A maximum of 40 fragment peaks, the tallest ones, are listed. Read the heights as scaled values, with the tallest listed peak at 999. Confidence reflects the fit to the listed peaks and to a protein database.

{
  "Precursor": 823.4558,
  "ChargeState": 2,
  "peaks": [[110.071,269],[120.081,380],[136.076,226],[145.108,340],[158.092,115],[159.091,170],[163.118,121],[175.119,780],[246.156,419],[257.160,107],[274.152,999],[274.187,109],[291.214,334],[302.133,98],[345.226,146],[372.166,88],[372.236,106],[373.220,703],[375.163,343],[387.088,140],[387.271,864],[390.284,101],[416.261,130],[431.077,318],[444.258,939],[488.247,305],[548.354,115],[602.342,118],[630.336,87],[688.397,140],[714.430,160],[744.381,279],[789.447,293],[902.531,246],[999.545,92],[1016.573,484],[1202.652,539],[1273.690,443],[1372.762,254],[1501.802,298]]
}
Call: (itraq4)-EVAWNLTSVDLVR (confidence 0.99)
Modifications: an iTRAQ 4-plex tag on the N-terminus
Calculated monoisotopic mass: 1644.8957 Da
Error: +0.8 ppm
Matched intensity: 74%
Bond coverage: 10 of 12
Observed mass: 1644.897 Da
Marked peaks: 145.108 is cleaved tag | 158.092 is y1-17 | 159.091 is W immonium | 175.119 is y1 | 246.156 is a1 | 257.160 is y2-17 | 274.152 is b1 | 274.187 is y2 | 302.133 is internal SVD | 345.226 is a2 | 372.166 is internal AWN | 373.220 is b2 | 387.271 is y3 | 416.261 is a3 | 444.258 is b3 | 602.342 is a4 | 630.336 is b4 | 688.397 is y6 | 744.381 is b5 | 789.447 is y7 | 902.531 is y8 | 999.545 is y9-17 | 1016.573 is y9 | 1202.652 is y10 | 1273.690 is y11 | 1372.762 is y12

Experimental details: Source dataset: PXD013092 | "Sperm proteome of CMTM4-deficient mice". Sample species: Mus musculus. Enzyme: trypsin. What were the spectra measured on? Q Exactive.